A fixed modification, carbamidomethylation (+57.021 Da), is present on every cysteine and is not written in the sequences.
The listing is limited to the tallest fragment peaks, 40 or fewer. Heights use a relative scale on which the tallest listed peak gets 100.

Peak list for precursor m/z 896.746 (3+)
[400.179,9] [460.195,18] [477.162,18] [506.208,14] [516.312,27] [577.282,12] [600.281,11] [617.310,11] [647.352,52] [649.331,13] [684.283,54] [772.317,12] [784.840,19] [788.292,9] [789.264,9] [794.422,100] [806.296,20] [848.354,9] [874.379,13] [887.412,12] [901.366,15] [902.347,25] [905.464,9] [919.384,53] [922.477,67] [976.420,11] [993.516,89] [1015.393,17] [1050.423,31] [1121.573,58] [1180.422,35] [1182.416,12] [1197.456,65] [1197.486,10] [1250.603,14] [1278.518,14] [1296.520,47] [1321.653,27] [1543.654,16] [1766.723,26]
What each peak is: 400.18 internal-AAEQ, 477.16 b4, 506.21 internal-NLMM[Oxidation], 516.31 y5, 647.35 y6, 788.29 b7-H2O, 789.26 b7-NH3, 794.42 y7, 806.30 b7, 901.37 b8-H2O, 902.35 b8-NH3, 919.38 b8, 922.48 y8, 993.52 y9, 1050.42 b9, 1121.57 y10, 1180.42 b10-NH3, 1197.46 b10, 1250.60 y11, 1278.52 b11-H2O, 1296.52 b11, 1321.65 y12, 1766.72 b16
Best hit: TMEDSQNLMM[Oxidation]VAAEQAQFMANLAK
Match probability: 0.98
Modified residues: oxidation on M10
Chemical formula: C111H182N30O39S4
Intensity explained: 76%
Bonds covered: 14 of 23

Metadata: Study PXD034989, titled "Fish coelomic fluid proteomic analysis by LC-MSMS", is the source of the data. Digestion was done with trypsin. The instrument was timsTOF Pro.